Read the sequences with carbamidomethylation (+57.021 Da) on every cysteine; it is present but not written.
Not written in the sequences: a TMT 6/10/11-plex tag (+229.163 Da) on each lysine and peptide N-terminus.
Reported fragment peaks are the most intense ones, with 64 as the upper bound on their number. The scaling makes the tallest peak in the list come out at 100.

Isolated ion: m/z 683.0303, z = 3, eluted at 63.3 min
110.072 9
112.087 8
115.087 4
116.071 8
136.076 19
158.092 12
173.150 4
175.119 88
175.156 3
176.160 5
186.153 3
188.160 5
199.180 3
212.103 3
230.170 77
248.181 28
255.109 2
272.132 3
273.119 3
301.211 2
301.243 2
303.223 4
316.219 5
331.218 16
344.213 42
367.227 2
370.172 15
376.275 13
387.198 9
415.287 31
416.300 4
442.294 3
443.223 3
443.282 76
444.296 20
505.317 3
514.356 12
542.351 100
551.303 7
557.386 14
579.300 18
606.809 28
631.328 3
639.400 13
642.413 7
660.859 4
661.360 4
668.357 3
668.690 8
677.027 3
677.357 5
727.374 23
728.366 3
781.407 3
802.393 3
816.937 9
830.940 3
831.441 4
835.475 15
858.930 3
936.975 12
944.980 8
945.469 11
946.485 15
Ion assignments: 112.087 = Imm-R-17, 136.076 = Imm-Y, 158.092 = y1-17, 175.119 = y1, 230.170 = whole tag, 272.132 = y2-18, 273.119 = y2-17, 303.223 = a1, 331.218 = b1, 370.172 = y3-17, 387.198 = y3, 416.300 = a2, 444.296 = b2, 557.386 = b3, 606.809 = y11^2, 660.859 = b9^2, 661.360 = b9^2+i, 677.027 = precursor-18^3, 677.357 = precursor-17^3, 727.374 = y7, 781.407 = b12^2, 802.393 = y14^2, 830.940 = b13^2, 831.441 = b13^2+i, 835.475 = b5, 858.930 = y15^2, 936.975 = b15^2
Interpretation: TIIYDNSNR(me)PSGVPDR [strong, 85%]
Theoretical neutral mass: 2046.0697 Da; Mass error: -0.3 ppm; Share of listed intensity explained: 46%; Bonds covered: 8 of 15; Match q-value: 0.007; Protein's organism: Felis catus; Neutral mass: 2046.069 Da; Residues whose order the peaks leave open: Y4-D5, N6-R9, P10-G12, P14-D15

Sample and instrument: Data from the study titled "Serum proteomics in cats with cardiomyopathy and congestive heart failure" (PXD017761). Species: Felis catus. Experimental condition: material: serum. Protein cleavage by trypsin. Acquisition instrument: Q Exactive.